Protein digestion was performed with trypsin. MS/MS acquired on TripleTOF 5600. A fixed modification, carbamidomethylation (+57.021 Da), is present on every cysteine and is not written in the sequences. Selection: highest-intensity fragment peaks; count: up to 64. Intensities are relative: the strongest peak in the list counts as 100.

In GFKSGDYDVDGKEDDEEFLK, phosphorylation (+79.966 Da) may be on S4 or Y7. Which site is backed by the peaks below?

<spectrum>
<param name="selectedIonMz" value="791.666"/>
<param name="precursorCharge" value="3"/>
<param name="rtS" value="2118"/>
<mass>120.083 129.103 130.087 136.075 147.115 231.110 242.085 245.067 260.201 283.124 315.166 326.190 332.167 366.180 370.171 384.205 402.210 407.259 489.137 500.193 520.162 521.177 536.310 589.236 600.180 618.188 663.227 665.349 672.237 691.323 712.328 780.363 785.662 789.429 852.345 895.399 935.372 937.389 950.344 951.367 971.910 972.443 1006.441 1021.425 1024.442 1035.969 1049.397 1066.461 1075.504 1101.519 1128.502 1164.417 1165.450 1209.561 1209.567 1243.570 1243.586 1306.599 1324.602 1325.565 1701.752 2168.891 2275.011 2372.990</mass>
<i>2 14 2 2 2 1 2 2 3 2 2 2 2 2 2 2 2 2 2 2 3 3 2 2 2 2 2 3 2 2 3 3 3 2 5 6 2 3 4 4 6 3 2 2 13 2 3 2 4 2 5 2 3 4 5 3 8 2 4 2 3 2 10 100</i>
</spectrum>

Looking at b6+ at 672.237, y16++ at 937.389 and y14+ at 1701.752, the match is with S4, not with Y7. The modification is located at S4, i.e. GFKS(+79.97)GDYDVDGKEDDEEFLK.

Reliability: firm
Fragment assignments: y1+ at 147.115 | y2+ at 260.201 | y3+ at 407.259 | y4+ at 536.310 | y5+ at 665.349 | y6+ at 780.363 | y7+ at 895.399 | y8+ at 1024.442 | y10+ at 1209.561 | y11+ at 1324.602 | y12++ at 712.328 | y14+ at 1701.752 | y16++ at 937.389 | y18+ at 2168.891 | b4+ at 500.193 | b6+ at 672.237 | b8+ at 950.344 | b9+ at 1049.397 | b10+ at 1164.417 | y1-H2O+ at 129.103 | y1-NH3+ at 130.087 | y8-H2O+ at 1006.441 | y11-H2O+ at 1306.599 | y17-H3PO4++ at 971.910 | y18-H3PO4++ at 1035.969 | b4-H3PO4+ at 402.210 | b4-NH3++ at 242.085 | b8-H3PO4+ at 852.345 | b10-H3PO4+ at 1066.461 | precursor-H2O+++ at 785.662 | precursor+ at 2372.990 | internal-GKE at 315.166 | imm. F at 120.083 | imm. Y at 136.075